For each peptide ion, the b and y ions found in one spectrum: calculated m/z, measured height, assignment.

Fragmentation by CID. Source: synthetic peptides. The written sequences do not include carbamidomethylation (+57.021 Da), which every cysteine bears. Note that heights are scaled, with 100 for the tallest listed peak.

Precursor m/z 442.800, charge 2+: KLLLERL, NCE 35
BEGIN PEAKS
  242.186	9 = b2
  288.203	5 = y2
  355.270	6 = b3
  377.253	14 = b6 2+
  417.246	12 = y3
  468.354	4 = b4
  530.330	34 = y4
  597.397	13 = b5
  643.414	100 = y5
  756.498	86 = y6
END PEAKS

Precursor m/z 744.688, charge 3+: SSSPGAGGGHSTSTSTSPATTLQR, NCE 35
BEGIN PEAKS
  303.178	1 = y2
  393.727	23 = y7 2+
  416.178	3 = b5
  437.243	6 = y8 2+
  487.215	2 = b6
  517.309	7 = y4
  581.807	2 = y11 2+
  586.252	2 = b14 2+
  601.258	1 = b8
  618.357	14 = y5
  629.768	5 = b15 2+
  658.279	35 = b9
  675.847	2 = y13 2+
  680.292	26 = b16 2+
  689.394	8 = y6
  723.808	41 = b17 2+
  772.335	1 = b18 2+
  786.447	100 = y7
  787.892	42 = y15 2+
  807.853	4 = b19 2+
  844.914	3 = y17 2+
  858.377	4 = b20 2+
  873.479	40 = y8
  908.901	5 = b21 2+
  937.454	5 = y20 2+
  965.443	2 = b22 2+
  974.527	10 = y9
  983.418	2 = b12
  985.980	34 = y21 2+
  1029.472	9 = b23 2+
  1061.559	4 = y10
  1070.450	1 = b13
  1171.497	1 = b14
  1359.577	2 = b16
  1446.609	5 = b17
END PEAKS

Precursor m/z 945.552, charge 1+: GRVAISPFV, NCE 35
BEGIN PEAKS
  313.198	5 = b3
  362.207	35 = y3
  384.235	15 = b4
  449.239	40 = y4
  497.319	25 = b5
  584.352	50 = b6
  681.404	20 = b7
  828.473	100 = b8
END PEAKS

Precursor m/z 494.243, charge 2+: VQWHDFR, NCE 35
BEGIN PEAKS
  175.119	2 = y1
  228.134	21 = b2
  322.187	93 = y2
  380.680	25 = y5 2+
  414.214	6 = b3
  437.214	11 = y3
  444.709	7 = y6 2+
  551.273	5 = b4
  574.273	22 = y4
  666.299	83 = b5
  760.353	100 = y5
  813.368	2 = b6
END PEAKS